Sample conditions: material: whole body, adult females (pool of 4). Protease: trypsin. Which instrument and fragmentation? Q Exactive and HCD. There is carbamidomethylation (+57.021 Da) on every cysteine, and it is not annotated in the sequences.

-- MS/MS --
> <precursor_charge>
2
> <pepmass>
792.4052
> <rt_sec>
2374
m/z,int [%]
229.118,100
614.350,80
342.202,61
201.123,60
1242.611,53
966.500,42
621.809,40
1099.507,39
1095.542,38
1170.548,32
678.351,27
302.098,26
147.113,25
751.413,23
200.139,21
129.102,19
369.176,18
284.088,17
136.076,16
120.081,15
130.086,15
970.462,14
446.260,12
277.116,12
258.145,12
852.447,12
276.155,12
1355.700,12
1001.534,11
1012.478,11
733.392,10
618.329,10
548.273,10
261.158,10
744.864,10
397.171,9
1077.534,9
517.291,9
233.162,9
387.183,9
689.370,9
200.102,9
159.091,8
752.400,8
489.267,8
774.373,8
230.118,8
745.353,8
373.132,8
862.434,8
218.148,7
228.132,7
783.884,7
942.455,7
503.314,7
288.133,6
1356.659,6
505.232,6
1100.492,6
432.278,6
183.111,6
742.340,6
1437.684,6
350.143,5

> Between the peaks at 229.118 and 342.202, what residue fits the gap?
Observed 113.084, residue mass 113.084, matched to leucine or isoleucine (L/I).

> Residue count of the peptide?
14 amino acid residues.

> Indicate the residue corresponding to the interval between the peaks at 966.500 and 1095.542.
The residue matching the gap of 129.042 is glutamate (E), residue mass 129.043.

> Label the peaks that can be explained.
147.11 y1 +K; 276.16 y2 +E; 446.26 y4 +GL; 614.35 y6 +PA; 751.41 y7 +H; 966.50 y9 +SQ; 1095.54 y10 +E; 548.27 y10++; 1242.61 y11 +F; 621.81 y11++; 1355.70 y12 +L; 678.35 y12++; 229.12 b2 +DL; 342.20 b3 +L; 489.27 b4 +F; 970.46 b8; 129.10 y1-H2O; 130.09 y1-NH3; 258.15 y2-H2O; 733.39 y7-H2O; 862.43 y8-NH3; 1077.53 y10-H2O; 201.12 a2; 233.16 int. LF-CO; 261.16 int. LF; 277.12 int. FE; 120.08 F immonium

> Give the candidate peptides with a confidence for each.
1. DLLFESQHPAGLEK	0.99
Another precursor seems to contribute: EGDIASCYADATLAK, charge 2, m/z 792.87; its peaks: 218.15 y2; 302.10 b3; 432.28 y4; 503.31 y5; 852.45 y8; 1012.48 y9; 1099.51 y10; 1170.55 y11